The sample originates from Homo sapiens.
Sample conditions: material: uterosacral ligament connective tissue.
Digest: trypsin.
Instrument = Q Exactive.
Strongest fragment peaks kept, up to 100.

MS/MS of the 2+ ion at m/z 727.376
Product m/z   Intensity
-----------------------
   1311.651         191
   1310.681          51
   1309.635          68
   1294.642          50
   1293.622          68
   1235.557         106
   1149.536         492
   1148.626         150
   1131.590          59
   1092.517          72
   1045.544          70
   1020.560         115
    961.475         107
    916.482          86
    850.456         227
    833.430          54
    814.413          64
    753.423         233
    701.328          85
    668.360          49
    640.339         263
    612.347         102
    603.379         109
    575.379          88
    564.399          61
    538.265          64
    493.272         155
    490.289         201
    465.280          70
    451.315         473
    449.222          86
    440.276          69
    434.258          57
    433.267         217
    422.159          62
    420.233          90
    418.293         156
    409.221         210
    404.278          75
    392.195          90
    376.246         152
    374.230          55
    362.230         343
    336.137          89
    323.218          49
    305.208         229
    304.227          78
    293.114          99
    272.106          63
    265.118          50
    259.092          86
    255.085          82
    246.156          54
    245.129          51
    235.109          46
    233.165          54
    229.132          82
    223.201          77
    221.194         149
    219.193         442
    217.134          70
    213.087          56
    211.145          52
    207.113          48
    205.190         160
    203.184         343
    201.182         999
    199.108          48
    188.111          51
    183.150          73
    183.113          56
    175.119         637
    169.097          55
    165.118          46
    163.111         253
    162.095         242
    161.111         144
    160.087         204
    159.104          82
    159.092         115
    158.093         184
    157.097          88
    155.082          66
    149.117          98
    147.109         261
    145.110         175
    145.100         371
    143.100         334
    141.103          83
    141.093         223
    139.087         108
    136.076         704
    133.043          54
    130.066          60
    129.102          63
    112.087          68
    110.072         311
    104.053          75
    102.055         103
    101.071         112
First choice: [iTRAQ8plex]-GMFLYEYAR (99%)
PTMs: an iTRAQ 8-plex tag on the N-terminus
Molecular formula: C61[13C]7H100N15[15N]O17S
Bond coverage: 8 of 8
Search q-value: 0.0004
Protein match: Albumin (ALB, P02768)
Location: 352-360
Observed mass: 1452.737 Da
Termini: one end was not made by the enzyme
Peak assignments: 102.06 is immonium E, 104.05 is immonium M, 112.09 is immonium R-NH3, 136.08 is immonium Y, 158.09 is y1-NH3+, 175.12 is y1+, 229.13 is y2-NH3+, 246.16 is y2+, 362.23 is b1+, 392.20 is y3-NH3+, 409.22 is y3+, 465.28 is a2+, 493.27 is b2+, 538.27 is y4+, 612.35 is a3+, 640.34 is b3+, 701.33 is y5+, 753.42 is b4+, 814.41 is y6+, 916.48 is b5+, 961.48 is y7+, 1045.54 is b6+, 1092.52 is y8+